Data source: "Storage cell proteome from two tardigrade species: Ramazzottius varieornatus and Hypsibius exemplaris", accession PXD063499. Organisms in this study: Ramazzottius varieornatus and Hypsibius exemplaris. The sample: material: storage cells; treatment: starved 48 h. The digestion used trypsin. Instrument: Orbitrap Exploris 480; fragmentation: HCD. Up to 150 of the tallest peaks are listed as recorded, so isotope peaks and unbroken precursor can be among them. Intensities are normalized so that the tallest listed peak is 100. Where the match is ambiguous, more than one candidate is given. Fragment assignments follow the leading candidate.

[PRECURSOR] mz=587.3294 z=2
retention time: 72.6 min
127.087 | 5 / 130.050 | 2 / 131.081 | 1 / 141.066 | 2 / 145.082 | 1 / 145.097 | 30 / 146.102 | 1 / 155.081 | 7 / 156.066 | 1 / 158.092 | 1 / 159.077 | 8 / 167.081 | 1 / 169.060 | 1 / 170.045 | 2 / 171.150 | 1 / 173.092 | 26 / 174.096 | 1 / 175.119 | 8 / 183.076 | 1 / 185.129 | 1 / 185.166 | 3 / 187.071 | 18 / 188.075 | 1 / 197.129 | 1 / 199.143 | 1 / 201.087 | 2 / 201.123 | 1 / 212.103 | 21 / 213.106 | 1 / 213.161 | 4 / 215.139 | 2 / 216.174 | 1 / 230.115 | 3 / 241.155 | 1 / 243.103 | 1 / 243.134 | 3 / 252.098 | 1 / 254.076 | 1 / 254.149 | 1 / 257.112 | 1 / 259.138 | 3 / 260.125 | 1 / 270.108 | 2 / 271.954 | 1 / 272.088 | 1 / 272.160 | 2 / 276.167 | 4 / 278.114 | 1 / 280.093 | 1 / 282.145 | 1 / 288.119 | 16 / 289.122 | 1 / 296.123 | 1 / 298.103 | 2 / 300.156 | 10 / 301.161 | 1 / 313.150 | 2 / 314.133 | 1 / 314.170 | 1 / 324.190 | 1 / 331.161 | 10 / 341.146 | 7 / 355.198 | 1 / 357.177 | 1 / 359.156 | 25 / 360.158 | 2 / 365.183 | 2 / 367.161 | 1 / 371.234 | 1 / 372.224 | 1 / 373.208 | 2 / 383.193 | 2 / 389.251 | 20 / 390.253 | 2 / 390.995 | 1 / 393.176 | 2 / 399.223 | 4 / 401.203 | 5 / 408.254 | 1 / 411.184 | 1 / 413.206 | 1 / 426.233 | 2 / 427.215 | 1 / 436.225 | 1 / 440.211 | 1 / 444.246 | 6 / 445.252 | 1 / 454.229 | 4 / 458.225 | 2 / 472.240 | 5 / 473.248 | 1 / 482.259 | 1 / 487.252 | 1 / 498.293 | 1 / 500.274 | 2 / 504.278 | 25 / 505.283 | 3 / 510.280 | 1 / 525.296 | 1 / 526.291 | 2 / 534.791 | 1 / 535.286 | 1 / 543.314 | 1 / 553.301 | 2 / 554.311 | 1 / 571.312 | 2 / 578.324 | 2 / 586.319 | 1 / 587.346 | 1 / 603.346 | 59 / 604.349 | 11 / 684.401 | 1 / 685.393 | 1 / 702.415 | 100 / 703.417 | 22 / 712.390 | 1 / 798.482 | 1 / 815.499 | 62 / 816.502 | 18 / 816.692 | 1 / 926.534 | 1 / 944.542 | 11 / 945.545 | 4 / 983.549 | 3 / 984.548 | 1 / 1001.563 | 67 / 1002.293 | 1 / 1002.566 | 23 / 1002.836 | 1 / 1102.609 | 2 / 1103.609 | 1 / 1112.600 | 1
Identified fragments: 702.415 is y6, 1001.563 is y9, 815.499 is y7, 603.346 is y5, 145.097 is a2, 173.092 is b2, 504.278 is y4, 359.156 is b4, 1002.566 is y9 iso1, 703.417 is y6 iso1, 212.103 is b3-H2O, 389.251 is y3, 816.502 is y7 iso1, 187.071 is int(GE), 288.119 is int(TGE), 604.349 is y5 iso1, 944.542 is y8, 300.156 is int(GEI), 331.161 is a4, 159.077 is int(TG), 175.119 is y1, 155.081 is b2-H2O, 341.146 is b4-H2O, 444.246 is a5, 401.203 is int(TGEI), 472.240 is b5, 276.167 is y2, 454.229 is b5-H2O, 399.223 is int(GEIV), 945.545 is y8 iso1, 213.161 is int(IV), 983.549 is y9-H2O, 505.283 is y4 iso1, 185.166 is int(IV-CO), 243.134 is int(EI), 259.138 is y2-NH3, 230.115 is b3, 390.253 is y3 iso1, 141.066 is int(TG-H2O), 215.139 is int(LT), 578.324 is p-H2O++, 571.312 is b6, 360.158 is b4 iso1, 553.301 is b6-H2O, 1102.609 is y10, 270.108 is int(TGE-H2O), 314.170 is int(VVD), 372.224 is y3-NH3, 487.252 is y4-NH3, 984.548 is y9-H2O iso1, 543.314 is a6, 131.081 is int(TG-CO), 685.393 is y6-NH3, 171.150 is int(VV-CO), 1103.609 is y10 iso1, 169.060 is int(GE-H2O), 158.092 is y1-NH3, 926.534 is y8-H2O, 146.102 is a2 iso1, 197.129 is int(LT-H2O), 684.401 is y6-H2O, 408.254 is y7++, 199.143 is int(VV), 289.122 is int(TGE) iso1, 282.145 is int(GEI-H2O), 174.096 is b2 iso1, 445.252 is a5 iso1, 301.161 is int(GEI) iso1, 213.106 is b3-H2O iso1, 188.075 is int(GE) iso1, 473.248 is b5 iso1
Call: ATGEIVVDLTR [99%]
Modified residues: none; Mass error: +3.5 ppm; From protein: Vitellogenin domain-containing protein (RvY_01091-1, A0A1D1UL60); Stretches of unproven order: none